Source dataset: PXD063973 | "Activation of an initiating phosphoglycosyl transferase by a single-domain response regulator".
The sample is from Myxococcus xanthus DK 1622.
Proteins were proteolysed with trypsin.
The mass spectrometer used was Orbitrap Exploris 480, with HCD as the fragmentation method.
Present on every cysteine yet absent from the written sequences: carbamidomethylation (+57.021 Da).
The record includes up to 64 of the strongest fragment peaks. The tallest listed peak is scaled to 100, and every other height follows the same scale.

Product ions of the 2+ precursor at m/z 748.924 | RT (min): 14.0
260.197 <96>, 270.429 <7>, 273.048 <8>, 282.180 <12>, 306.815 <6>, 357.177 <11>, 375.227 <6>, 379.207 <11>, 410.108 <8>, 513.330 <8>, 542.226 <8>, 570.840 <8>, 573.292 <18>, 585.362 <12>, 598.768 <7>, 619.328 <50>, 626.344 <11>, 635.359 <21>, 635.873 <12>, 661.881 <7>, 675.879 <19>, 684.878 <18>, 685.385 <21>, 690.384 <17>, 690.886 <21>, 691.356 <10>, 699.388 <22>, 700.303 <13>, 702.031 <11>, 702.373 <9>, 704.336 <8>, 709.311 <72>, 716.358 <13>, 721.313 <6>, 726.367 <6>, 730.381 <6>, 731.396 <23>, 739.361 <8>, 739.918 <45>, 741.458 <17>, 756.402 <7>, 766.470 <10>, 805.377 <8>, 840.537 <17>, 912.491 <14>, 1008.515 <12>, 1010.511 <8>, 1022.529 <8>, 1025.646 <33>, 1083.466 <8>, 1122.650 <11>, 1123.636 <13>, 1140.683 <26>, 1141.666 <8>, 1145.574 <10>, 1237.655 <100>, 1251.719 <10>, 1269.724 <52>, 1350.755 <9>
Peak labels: y2 = 260.197, b3 = 357.177, y3 = 375.227, y9++ = 513.330, y10++ = 570.840, y5 = 585.362, b11++ = 619.328, y11-H2O++ = 626.344, y11++ = 635.359, b12++ = 675.879, y12-H2O++ = 690.384, y12-NH3++ = 690.886, y12++ = 699.388, b7-NH3 = 739.361, parent-H2O++ = 739.918, y6 = 741.458, b7 = 756.402, y7 = 840.537, b8 = 912.491, y9 = 1025.646, y10-H2O = 1122.650, y10-NH3 = 1123.636, y10 = 1140.683, b11 = 1237.655, y11-H2O = 1251.719, y11 = 1269.724, b12 = 1350.755
Best hit: VQEDGKVRPLDIK (very high, 99%)
Matched intensity: 63%
Bonds covered: 10 of 12
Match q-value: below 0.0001
Source protein: Co-chaperonin GroES (groES, Q1D2S2)
Species: Myxococcus xanthus
Order taken from the database: G5-K6, P9-L10